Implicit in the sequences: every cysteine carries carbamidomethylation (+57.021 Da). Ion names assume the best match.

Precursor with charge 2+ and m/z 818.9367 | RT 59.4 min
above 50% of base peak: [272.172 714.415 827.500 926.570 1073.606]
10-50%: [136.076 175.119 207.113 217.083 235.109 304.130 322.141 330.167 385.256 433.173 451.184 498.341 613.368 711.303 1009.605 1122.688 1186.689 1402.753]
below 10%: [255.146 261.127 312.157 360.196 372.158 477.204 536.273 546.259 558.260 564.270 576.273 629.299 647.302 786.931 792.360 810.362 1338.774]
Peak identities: 175.119: y1 | 272.172: y2 | 385.256: y3 | 498.341: y4 | 613.368: y5 | 714.415: y6 | 827.500: y7 | 926.570: y8 | 1073.606: y9 | 1186.689: y10 | 1402.753: y12 | 235.109: b2 | 322.141: b3 | 451.184: b4 | 564.270: b5 | 711.303: b6 | 255.146: y2-NH3 | 1009.605: y9-CH4SO | 1122.688: y10-CH4SO | 1338.774: y12-CH4SO | 304.130: b3-H2O | 433.173: b4-H2O | 546.259: b5-H2O | 647.302: b6-CH4SO | 792.360: b7-H2O | 207.113: a2 | 536.273: a5 | 217.083: internal SE | 261.127: internal LM[Oxidation] | 312.157: internal SEL-H2O | 330.167: internal SEL | 360.196: internal LM[Oxidation]V | 477.204: internal SELM[Oxidation] | 136.076: immonium Y
Best candidate: AYSELM[Oxidation]VLTDLLPR - 0.99
Modifications: oxidation on M6
Elemental formula: C73H121N17O23S
Calculated mass: 1635.8542 Da
Bond coverage: 12 of 13
Observed mass: 1635.859 Da

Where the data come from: organism=Homo sapiens. The proteins had been digested by trypsin. Method used for fragmentation: HCD.